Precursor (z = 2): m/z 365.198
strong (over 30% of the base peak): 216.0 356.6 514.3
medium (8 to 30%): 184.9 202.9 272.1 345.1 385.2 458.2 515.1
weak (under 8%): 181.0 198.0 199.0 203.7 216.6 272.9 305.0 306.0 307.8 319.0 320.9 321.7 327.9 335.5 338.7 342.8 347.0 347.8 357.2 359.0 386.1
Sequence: SPSSVPR, very low, 35%
Fragment ions: 184.9 = b2, 272.1 = b3 or y2, 321.7 = y6^2, 359.0 = b4, 458.2 = y4 or b5

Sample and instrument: The sample comes from Homo sapiens. Conditions of this sample: material: blood serum; extract: monomeric IgA1 fraction. For digestion, trypsin was used. Data acquired on LTQ Orbitrap Velos. Fragment m/z values are accurate only to about 0.5.